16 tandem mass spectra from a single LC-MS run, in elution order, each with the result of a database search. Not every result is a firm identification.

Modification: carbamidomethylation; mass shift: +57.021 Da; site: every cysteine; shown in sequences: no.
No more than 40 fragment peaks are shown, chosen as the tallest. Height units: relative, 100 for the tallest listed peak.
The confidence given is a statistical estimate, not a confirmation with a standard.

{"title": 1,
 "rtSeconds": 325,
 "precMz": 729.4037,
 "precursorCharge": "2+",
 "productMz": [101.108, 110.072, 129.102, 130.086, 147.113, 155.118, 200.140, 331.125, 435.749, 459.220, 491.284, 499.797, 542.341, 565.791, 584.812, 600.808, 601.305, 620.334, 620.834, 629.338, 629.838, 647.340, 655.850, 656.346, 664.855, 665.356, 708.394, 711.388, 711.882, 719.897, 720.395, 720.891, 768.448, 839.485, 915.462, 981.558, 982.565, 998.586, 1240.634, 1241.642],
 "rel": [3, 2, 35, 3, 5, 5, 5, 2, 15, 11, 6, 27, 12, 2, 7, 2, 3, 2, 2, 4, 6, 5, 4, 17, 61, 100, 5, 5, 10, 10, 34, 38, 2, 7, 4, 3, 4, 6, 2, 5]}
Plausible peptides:
#1 KAGSDAAASRPRAAK isolated at M+1: 99%
Modifications: none | Elemental formula: C59H105N23O20 | Monoisotopic mass: 1455.7906 Da | Share of listed intensity explained: 90% | Backbone bonds with an ion: 7 of 14 | Residues the ladder does not order: G3-D5, A6-R10, P11-R12
Fragment ions: 147.113 y1 +K, 542.341 y5, 998.586 y10, 499.797 y10²⁺, 629.338 y13²⁺ +GSD, 664.855 y14²⁺ +A, 200.140 b2 +KA, 459.220 b5 +GSD, 915.462 b10, 584.812 b12²⁺ +PR, 620.334 b13²⁺ +A, 655.850 b14²⁺ +A, 129.102 y1-H2O, 130.086 y1-NH3, 768.448 y7-NH3, 839.485 y8-NH3, 981.558 y10-NH3, 491.284 y10-NH3²⁺, 1240.634 y13-NH3, 656.346 y14-NH3²⁺, 647.340 b14-NH3²⁺, 101.108 a1, 719.897 precursor-H2O²⁺, 720.395 precursor-NH3²⁺, 331.125 internal AGSD, 620.834 b13²⁺ 13C, 629.838 y13²⁺ 13C, 665.356 y14²⁺ 13C, 720.891 precursor-NH3²⁺ 13C, 982.565 y10-NH3 13C, 1241.642 y13-NH3 13C

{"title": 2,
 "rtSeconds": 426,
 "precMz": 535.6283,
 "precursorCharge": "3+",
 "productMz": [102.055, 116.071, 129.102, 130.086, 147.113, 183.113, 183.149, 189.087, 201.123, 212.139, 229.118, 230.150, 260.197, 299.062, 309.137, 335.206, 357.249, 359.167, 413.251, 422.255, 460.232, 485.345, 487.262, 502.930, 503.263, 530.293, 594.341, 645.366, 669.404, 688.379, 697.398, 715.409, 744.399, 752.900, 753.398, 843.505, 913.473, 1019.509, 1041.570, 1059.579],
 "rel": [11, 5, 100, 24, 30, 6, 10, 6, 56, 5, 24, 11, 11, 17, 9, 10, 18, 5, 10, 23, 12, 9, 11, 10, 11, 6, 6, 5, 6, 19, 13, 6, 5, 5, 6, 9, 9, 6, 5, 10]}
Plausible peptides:
#1 VESTKTDSRDKPLK isolated at M+1: 99%
Modifications: none | Elemental formula: C67H118N20O25 | Monoisotopic mass: 1602.8577 Da | Share of listed intensity explained: 75% | Backbone bonds with an ion: 9 of 13 | Residues the ladder does not order: S3-T4, T6-D7, S8-D10
Fragment ions: 147.113 y1 +K, 260.197 y2 +L, 357.249 y3 +P, 485.345 y4 +K, 843.505 y7 +SRD, 422.255 y7²⁺, 1059.579 y9 +TD, 530.293 y9²⁺, 594.341 y10²⁺ +K, 688.379 y12²⁺ +ST, 752.900 y13²⁺ +E, 229.118 b2 +VE, 129.102 y1-H2O, 130.086 y1-NH3, 413.251 y7-H2O²⁺, 1041.570 y9-H2O, 201.123 a2, 189.087 internal ST, 212.139 internal TK-H2O, 230.150 internal TK, 359.167 internal DSR, 487.262 internal SRDK, 102.055 imm E, 753.398 y13²⁺ 13C

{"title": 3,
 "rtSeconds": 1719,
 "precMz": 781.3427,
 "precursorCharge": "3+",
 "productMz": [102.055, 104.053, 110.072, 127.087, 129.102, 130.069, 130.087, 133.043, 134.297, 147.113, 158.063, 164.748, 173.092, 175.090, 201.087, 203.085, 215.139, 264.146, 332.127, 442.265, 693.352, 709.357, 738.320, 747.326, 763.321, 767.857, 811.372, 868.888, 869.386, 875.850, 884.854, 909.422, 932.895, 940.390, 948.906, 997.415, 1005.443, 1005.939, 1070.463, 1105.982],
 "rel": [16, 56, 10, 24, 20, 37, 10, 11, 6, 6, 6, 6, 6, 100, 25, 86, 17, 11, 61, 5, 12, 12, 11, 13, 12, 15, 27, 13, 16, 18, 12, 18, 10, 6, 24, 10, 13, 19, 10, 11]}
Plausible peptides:
#1 MAELCDSPREQDSESRTSDK isolated at M+1: 99%
Modifications: only the fixed ones | Elemental formula: C90H149N29O40S2 | Monoisotopic mass: 2339.9958 Da | Share of listed intensity explained: 70% | Backbone bonds with an ion: 10 of 19 | Residues the ladder does not order: M1-A2, P8-D12, S13-E14, S15-T17, S18-D19
Fragment ions: 147.113 y1 +K, 175.090 y3²⁺ +SD, 693.352 y6 +SRT, 909.422 y8 +SE, 767.857 y13²⁺, 811.372 y14²⁺ +S, 868.888 y15²⁺ +D, 948.906 y16²⁺ +C, 1005.443 y17²⁺ +L, 203.085 b2 +MA, 332.127 b3 +E, 129.102 y1-H2O, 130.087 y1-NH3, 940.390 y16-NH3²⁺, 173.092 internal AE-CO, 201.087 internal AE, 102.055 imm E, 104.053 imm M, 133.043 imm C(cam), 869.386 y15²⁺ 13C, 1005.939 y17²⁺ 13C

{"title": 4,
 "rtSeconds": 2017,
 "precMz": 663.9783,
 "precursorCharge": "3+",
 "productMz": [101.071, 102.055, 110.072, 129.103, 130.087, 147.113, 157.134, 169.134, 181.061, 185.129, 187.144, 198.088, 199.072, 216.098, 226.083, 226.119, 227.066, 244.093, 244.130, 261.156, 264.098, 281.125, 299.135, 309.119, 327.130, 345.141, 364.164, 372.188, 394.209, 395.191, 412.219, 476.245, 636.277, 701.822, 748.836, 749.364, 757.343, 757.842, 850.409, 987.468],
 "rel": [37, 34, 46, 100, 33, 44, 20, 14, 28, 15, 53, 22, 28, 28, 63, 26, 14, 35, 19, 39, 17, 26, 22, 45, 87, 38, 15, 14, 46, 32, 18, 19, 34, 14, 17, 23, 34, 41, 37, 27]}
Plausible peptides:
#1 ENTIQSEQAHTLCSQNK isolated at M+2: 99%
Modifications: only the fixed ones | Elemental formula: C79H130N26O32S | Monoisotopic mass: 1986.9065 Da | Share of listed intensity explained: 66% | Backbone bonds with an ion: 10 of 16 | Residues the ladder does not order: E1-N2, I4-Q5, S6-A9, S14-Q15
Fragment ions: 147.113 y1 +K, 261.156 y2 +N, 476.245 y4 +SQ, 636.277 y5 +C, 749.364 y6 +L, 850.409 y7 +T, 987.468 y8 +H, 701.822 y12²⁺, 244.093 b2 +EN, 345.141 b3 +T, 129.103 y1-H2O, 130.087 y1-NH3, 244.130 y2-NH3, 372.188 y3-NH3, 757.343 y13-NH3²⁺, 226.083 b2-H2O, 227.066 b2-NH3, 327.130 b3-H2O, 102.055 a1, 216.098 a2, 101.071 imm Q, 110.072 imm H, 757.842 y13-NH3²⁺ 13C

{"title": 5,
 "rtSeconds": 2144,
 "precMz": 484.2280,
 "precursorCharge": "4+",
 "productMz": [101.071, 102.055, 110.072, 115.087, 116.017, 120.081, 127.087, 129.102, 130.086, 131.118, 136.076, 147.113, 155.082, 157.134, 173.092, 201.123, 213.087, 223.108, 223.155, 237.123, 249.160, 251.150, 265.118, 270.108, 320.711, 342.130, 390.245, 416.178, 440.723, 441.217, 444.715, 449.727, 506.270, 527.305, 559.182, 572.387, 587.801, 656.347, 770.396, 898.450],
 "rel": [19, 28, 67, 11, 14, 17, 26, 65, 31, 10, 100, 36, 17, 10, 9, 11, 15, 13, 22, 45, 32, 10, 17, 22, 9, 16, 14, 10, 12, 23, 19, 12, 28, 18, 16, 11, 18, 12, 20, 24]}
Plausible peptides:
#1 GPDECVTYIQNEHSRK isolated at M+1: 99%
Modifications: only the fixed ones | Elemental formula: C80H125N25O29S | Monoisotopic mass: 1931.8796 Da | Share of listed intensity explained: 78% | Backbone bonds with an ion: 11 of 15 | Residues the ladder does not order: G1-P2, E4-C5, V6-T7, S14-R15
Fragment ions: 147.113 y1 +K, 390.245 y3 +SR, 527.305 y4 +H, 656.347 y5 +E, 770.396 y6 +N, 898.450 y7 +Q, 449.727 y7²⁺, 506.270 y8²⁺ +I, 587.801 y9²⁺ +Y, 155.082 b2 +GP, 270.108 b3 +D, 559.182 b5 +EC, 129.102 y1-H2O, 130.086 y1-NH3, 440.723 y7-H2O²⁺, 441.217 y7-NH3²⁺, 127.087 a2, 201.123 internal VT, 213.087 internal PD, 237.123 internal TY-CO, 265.118 internal TY, 342.130 internal PDE, 101.071 imm Q, 102.055 imm E, 110.072 imm H, 136.076 imm Y

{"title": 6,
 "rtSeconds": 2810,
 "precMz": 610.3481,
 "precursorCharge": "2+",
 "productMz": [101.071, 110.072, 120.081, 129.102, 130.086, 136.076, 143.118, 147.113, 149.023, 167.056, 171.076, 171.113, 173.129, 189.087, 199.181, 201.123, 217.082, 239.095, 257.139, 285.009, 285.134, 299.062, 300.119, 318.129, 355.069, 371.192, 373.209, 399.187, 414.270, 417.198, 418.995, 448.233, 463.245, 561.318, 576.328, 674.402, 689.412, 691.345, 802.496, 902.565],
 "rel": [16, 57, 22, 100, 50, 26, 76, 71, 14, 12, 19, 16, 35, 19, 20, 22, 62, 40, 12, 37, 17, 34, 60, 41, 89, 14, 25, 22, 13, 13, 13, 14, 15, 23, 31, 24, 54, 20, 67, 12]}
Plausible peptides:
#1 TDTVIILCRK isolated at M+1: 99%
Modifications: only the fixed ones | Elemental formula: C52H95N15O16S | Monoisotopic mass: 1217.6802 Da | Share of listed intensity explained: 46% | Backbone bonds with an ion: 7 of 9 | Residues the ladder does not order: T1-D2, C8-R9
Fragment ions: 147.113 y1 +K, 463.245 y3 +CR, 576.328 y4 +L, 689.412 y5 +I, 802.496 y6 +I, 217.082 b2 +TD, 318.129 b3 +T, 417.198 b4 +V, 129.102 y1-H2O, 130.086 y1-NH3, 300.119 b3-H2O, 399.187 b4-H2O, 189.087 a2

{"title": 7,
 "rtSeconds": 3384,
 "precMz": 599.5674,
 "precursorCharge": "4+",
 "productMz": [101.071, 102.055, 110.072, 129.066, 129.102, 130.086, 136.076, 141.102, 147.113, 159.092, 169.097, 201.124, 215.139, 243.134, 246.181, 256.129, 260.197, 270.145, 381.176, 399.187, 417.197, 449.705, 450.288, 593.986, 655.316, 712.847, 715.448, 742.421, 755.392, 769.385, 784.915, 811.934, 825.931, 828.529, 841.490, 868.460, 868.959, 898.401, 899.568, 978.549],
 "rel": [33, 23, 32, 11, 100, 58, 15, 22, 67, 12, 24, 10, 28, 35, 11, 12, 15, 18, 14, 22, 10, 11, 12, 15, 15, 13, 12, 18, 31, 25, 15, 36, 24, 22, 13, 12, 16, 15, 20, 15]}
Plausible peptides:
#1 IESSIQPASSVTNTHVNRPEVK isolated at M+2: 90%
Modifications: none | Elemental formula: C101H169N31O36 | Monoisotopic mass: 2392.2347 Da | Share of listed intensity explained: 59% | Backbone bonds with an ion: 9 of 21 | Residues the ladder does not order: I1-E2, I5-Q6, A8-T14, N17-E20
Fragment ions: 147.113 y1 +K, 246.181 y2 +V, 742.421 y6, 841.490 y7 +V, 978.549 y8 +H, 868.460 y16²⁺, 243.134 b2 +IE, 417.197 b4 +SS, 755.392 b7 +IQP, 129.102 y1-H2O, 130.086 y1-NH3, 399.187 b4-H2O, 215.139 a2, 256.129 internal PAS, 101.071 imm Q, 102.055 imm E, 110.072 imm H, 868.959 y16²⁺ 13C

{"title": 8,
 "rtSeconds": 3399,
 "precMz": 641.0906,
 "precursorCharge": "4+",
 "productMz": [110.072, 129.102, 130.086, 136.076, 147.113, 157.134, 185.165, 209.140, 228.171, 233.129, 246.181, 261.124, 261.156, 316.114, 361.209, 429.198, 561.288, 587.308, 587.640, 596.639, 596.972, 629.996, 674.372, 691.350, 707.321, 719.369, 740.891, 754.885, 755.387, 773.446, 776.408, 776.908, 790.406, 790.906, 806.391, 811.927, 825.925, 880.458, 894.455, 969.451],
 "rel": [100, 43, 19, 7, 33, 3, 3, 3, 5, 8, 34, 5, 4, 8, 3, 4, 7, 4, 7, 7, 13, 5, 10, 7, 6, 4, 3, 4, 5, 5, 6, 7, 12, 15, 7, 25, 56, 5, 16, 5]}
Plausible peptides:
#1 INNQLRRNEQNGAAAHVIAEDVK isolated at M+1: 90%
Modifications: none | Elemental formula: C106H178N38O36 | Monoisotopic mass: 2559.3266 Da | Share of listed intensity explained: 77% | Backbone bonds with an ion: 10 of 22 | Residues the ladder does not order: I1-G12, A19-E20
Fragment ions: 147.113 y1 +K, 246.181 y2 +V, 361.209 y3 +D, 561.288 y5 +AE, 674.372 y6 +I, 773.446 y7 +V, 719.369 b12²⁺, 754.885 b13²⁺ +A, 790.406 b14²⁺ +A, 825.925 b15²⁺ +A, 894.455 b16²⁺ +H, 596.639 b16³⁺, 129.102 y1-H2O, 130.086 y1-NH3, 228.171 y2-H2O, 316.114 internal AED, 429.198 internal IAED, 110.072 imm H, 596.972 b16³⁺ 13C, 755.387 b13²⁺ 13C, 790.906 b14²⁺ 13C

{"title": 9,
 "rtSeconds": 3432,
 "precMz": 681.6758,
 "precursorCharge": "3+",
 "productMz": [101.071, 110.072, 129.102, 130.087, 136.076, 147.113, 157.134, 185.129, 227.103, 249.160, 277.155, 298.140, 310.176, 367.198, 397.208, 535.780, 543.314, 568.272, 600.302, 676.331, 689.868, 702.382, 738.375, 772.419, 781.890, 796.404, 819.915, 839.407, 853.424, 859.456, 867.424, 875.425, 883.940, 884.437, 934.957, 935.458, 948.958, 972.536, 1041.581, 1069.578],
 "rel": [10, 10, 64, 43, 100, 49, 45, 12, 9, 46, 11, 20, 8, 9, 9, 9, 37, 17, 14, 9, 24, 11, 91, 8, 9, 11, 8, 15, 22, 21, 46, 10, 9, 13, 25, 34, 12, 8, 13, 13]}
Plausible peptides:
#1 YIEACARRIVQN[Deamidated]SNGYK: 80%
Fragment ions: 147.113 y1 +K, 310.176 y2 +Y, 367.198 y3 +G, 568.272 y5 +SN, 883.940 y15²⁺, 277.155 b2 +YI, 738.375 b12²⁺, 781.890 b13²⁺ +S, 867.424 b15²⁺ +NG, 948.958 b16²⁺ +Y, 129.102 y1-H2O, 130.087 y1-NH3, 875.425 y15-NH3²⁺, 249.160 a2, 101.071 imm Q, 136.076 imm Y, 884.437 y15²⁺ 13C

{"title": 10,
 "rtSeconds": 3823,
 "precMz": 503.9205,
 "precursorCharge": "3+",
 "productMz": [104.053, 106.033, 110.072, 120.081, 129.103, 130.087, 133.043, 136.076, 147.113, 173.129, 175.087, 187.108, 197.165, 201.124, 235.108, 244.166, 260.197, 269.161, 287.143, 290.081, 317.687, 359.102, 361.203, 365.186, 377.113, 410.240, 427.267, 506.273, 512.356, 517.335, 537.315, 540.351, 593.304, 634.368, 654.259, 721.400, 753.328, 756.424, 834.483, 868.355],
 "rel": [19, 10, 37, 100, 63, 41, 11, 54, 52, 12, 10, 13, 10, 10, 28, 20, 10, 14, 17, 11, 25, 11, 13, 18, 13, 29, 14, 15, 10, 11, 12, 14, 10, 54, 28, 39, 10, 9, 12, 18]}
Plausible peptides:
#1 KIANITDVCESMK isolated at M+1: 99%
Modifications: only the fixed ones | Elemental formula: C62H109N17O22S2 | Monoisotopic mass: 1507.7375 Da | Share of listed intensity explained: 40% | Backbone bonds with an ion: 7 of 12 | Residues the ladder does not order: K1-N4, C9-E10, S11-M12
Fragment ions: 147.113 y1 +K, 365.186 y3 +SM, 654.259 y5 +CE, 753.328 y6 +V, 868.355 y7 +D, 427.267 b4, 540.351 b5 +I, 756.424 b7 +TD, 129.103 y1-H2O, 130.087 y1-NH3, 410.240 b4-NH3, 512.356 a5, 359.102 internal CES-H2O, 377.113 internal CES, 104.053 imm M, 133.043 imm C(cam)

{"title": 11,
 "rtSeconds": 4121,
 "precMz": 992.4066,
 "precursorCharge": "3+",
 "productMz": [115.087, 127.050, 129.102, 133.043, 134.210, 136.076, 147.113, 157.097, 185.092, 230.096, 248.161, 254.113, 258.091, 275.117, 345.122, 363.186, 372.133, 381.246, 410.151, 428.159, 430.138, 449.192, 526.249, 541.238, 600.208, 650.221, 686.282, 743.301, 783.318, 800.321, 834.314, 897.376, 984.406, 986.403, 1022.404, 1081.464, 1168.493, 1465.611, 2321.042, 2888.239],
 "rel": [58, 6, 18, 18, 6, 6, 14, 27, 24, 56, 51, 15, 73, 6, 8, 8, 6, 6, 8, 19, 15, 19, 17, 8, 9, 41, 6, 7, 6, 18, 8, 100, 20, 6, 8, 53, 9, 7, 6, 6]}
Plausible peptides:
#1 GDPCSTICCREDLNGASPSPGGCYDTK isolated at M+1: 55%
#2 GDPCSTICCREDLN[Deamidated]GASPSPGGCYDTK: 30%
Either deamidation, or the instrument picked a heavier isotope.
Fragment ions (first sequence): 147.113 y1 +K, 248.161 y2 +T, 363.186 y3 +D, 526.249 y4 +Y, 686.282 y5 +C, 743.301 y6 +G, 800.321 y7 +G, 897.376 y8 +P, 449.192 y8²⁺, 984.406 y9 +S, 1081.464 y10 +P, 541.238 y10²⁺, 1168.493 y11 +S, 430.138 b4, 129.102 y1-H2O, 600.208 b6-H2O, 986.403 precursor-NH3³⁺, 157.097 internal SP-CO, 185.092 internal SP, 230.096 internal PC-CO, 258.091 internal PC, 345.122 internal PCS, 372.133 internal PGGC, 650.221 internal PGGCYD, 133.043 imm C(cam), 136.076 imm Y

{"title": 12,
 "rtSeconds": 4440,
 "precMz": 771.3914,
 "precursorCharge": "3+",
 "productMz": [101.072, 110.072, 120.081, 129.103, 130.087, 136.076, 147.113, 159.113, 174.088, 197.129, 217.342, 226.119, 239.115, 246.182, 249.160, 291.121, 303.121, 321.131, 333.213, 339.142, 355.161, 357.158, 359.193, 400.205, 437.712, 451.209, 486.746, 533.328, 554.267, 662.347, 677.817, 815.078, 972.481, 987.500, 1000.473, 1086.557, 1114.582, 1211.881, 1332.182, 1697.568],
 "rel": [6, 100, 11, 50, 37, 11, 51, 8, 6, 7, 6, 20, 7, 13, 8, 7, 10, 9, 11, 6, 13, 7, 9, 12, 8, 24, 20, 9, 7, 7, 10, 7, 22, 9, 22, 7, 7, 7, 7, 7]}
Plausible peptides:
#1 NSHCVRFVPQEMGVHTVSVK isolated at M+1: 90%
Modifications: only the fixed ones | Elemental formula: C99H159N31O29S2 | Monoisotopic mass: 2310.1361 Da | Share of listed intensity explained: 73% | Backbone bonds with an ion: 9 of 19 | Residues the ladder does not order: N1-H3, C4-F7, P9-Q10, M12-H15, T16-V17
Fragment ions: 147.113 y1 +K, 246.182 y2 +V, 333.213 y3 +S, 533.328 y5 +TV, 1086.557 y10, 339.142 b3 +NSH, 451.209 b7²⁺, 1000.473 b8 +V, 677.817 b11²⁺ +PQE, 129.103 y1-H2O, 130.087 y1-NH3, 321.131 b3-H2O, 174.088 a2, 972.481 a8, 197.129 internal VP, 226.119 internal PQ, 239.115 internal HT, 355.161 internal PQE, 101.072 imm Q, 110.072 imm H, 120.081 imm F

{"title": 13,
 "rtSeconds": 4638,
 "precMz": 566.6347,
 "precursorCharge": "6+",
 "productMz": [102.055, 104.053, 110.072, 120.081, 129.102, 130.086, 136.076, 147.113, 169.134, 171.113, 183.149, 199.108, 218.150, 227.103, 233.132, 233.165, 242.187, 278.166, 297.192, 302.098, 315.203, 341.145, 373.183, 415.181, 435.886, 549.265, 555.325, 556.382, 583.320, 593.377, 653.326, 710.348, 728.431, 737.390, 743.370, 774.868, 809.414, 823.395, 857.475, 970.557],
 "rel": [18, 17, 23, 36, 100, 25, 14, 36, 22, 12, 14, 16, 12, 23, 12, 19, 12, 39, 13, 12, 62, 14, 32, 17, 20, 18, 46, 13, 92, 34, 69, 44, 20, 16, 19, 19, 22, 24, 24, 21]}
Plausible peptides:
#1 TDRPLPENPYHSRARPEPNPVIEGDLKPAK isolated at M+1: 90%
Modifications: none | Elemental formula: C149H237N45O46 | Monoisotopic mass: 3392.7589 Da | Share of listed intensity explained: 58% | Backbone bonds with an ion: 11 of 29 | Residues the ladder does not order: T1-R3, P4-L5, P6-E7, N8-N19, P20-V21, G24-D25, L26-K27
Fragment ions: 147.113 y1 +K, 218.150 y2 +A, 315.203 y3 +P, 556.382 y5 +LK, 728.431 y7 +GD, 857.475 y8 +E, 970.557 y9 +I, 373.183 b3 +TDR, 583.320 b5 +PL, 809.414 b7 +PE, 743.370 b19³⁺, 129.102 y1-H2O, 130.086 y1-NH3, 297.192 y3-H2O, 555.325 a5, 302.098 internal EGD, 341.145 internal PEN, 415.181 internal IEGD, 102.055 imm E, 110.072 imm H, 136.076 imm Y

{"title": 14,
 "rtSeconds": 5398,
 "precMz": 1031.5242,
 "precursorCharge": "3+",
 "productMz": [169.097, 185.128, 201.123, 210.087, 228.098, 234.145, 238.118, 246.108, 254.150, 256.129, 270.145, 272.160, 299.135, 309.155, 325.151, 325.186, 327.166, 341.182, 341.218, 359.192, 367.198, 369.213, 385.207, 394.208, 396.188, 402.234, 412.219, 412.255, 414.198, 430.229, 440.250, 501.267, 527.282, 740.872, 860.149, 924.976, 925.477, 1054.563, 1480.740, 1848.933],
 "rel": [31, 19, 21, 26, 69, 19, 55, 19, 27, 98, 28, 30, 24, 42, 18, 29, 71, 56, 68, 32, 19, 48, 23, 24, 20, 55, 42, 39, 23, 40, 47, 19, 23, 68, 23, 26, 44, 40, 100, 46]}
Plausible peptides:
#1 ASSLAASESPASALPTGIPEAEPRSPQSPASK isolated at M+1: 90%
Modifications: none | Elemental formula: C131H215N37O49 | Monoisotopic mass: 3090.5469 Da | Share of listed intensity explained: 74% | Backbone bonds with an ion: 9 of 31 | Residues the ladder does not order: A1-S3, S7-L14, P15-I18, P19-E22, P23-S28, P29-A30, S31-K32
Fragment ions: 234.145 y2 +SK, 402.234 y4 +PA, 1054.563 y10, 1480.740 y14, 740.872 y14²⁺, 1848.933 y18, 924.976 y18²⁺, 246.108 b3 +ASS, 359.192 b4 +L, 430.229 b5 +A, 501.267 b6 +A, 385.207 y4-NH3, 228.098 b3-H2O, 341.182 b4-H2O, 412.219 b5-H2O, 169.097 internal PA, 185.128 internal LA, 201.123 internal SL, 238.118 internal SPA-H2O, 254.150 internal SLA-H2O, 256.129 internal SPA, 272.160 internal SLA, 327.166 internal PASA, 369.213 internal SALP, 440.250 internal PASAL, 925.477 y18²⁺ 13C

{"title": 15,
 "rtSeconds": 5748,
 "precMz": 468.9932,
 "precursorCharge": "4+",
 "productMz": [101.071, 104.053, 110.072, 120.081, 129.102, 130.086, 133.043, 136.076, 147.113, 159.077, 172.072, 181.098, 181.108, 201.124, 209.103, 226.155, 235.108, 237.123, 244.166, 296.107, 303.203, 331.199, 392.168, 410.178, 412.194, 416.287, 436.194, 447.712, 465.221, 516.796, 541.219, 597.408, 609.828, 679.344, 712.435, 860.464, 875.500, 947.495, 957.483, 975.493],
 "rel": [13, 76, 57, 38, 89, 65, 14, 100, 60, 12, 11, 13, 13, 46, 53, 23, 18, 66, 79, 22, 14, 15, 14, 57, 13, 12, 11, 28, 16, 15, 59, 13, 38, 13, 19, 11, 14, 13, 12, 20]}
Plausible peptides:
#1 HASNMLGELRTSMLSPK isolated at M+1: 99%
Modifications: none | Elemental formula: C78H134N24O25S2 | Monoisotopic mass: 1870.9393 Da | Share of listed intensity explained: 60% | Backbone bonds with an ion: 8 of 16 | Residues the ladder does not order: H1-A2, S3-N4, G7-E8, L9-L14
Fragment ions: 147.113 y1 +K, 244.166 y2 +P, 331.199 y3 +S, 516.796 y9²⁺, 609.828 y11²⁺ +GE, 209.103 b2 +HA, 410.178 b4 +SN, 541.219 b5 +M, 129.102 y1-H2O, 130.086 y1-NH3, 226.155 y2-H2O, 392.168 b4-H2O, 181.108 a2, 159.077 internal AS, 201.124 internal LS, 104.053 imm M, 110.072 imm H

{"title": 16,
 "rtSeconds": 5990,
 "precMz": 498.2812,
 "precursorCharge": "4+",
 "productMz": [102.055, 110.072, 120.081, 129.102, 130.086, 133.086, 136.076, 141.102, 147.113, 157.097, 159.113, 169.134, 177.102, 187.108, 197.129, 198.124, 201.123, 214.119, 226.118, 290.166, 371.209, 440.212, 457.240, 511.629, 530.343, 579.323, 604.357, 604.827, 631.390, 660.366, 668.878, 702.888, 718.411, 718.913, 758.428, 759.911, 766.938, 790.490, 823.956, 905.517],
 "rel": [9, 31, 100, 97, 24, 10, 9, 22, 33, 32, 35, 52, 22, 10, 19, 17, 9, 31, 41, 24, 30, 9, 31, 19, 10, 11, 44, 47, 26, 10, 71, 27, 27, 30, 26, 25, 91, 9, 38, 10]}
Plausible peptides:
#1 VGSVNPVENFRFLVRQK isolated at M+1: 99%
Modifications: none | Elemental formula: C90H145N27O24 | Monoisotopic mass: 1988.0956 Da | Share of listed intensity explained: 74% | Backbone bonds with an ion: 9 of 16 | Residues the ladder does not order: V1-G2, S3-V4, N9-R11, F12-L13, V14-Q16
Fragment ions: 147.113 y1 +K, 530.343 y4 +VRQ, 790.490 y6 +FL, 604.357 y9²⁺ +NFR, 668.878 y10²⁺ +E, 718.411 y11²⁺ +V, 766.938 y12²⁺ +P, 511.629 y12³⁺, 823.956 y13²⁺ +N, 157.097 b2 +VG, 457.240 b5 +SVN, 130.086 y1-NH3, 660.366 y10-NH3²⁺, 758.428 y12-NH3²⁺, 226.118 b3-H2O, 440.212 b5-NH3, 129.102 a2, 159.113 internal SV-CO, 169.134 internal PV-CO, 187.108 internal SV, 197.129 internal PV, 214.119 internal VN, 102.055 imm E, 120.081 imm F, 718.913 y11²⁺ 13C

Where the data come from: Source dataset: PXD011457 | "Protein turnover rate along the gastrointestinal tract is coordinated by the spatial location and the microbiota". Species of origin: Mus musculus. Conditions of this sample: fraction: SAX fraction pH 11. The enzyme used for digestion was trypsin. Tandem mass spectra were obtained by HCD.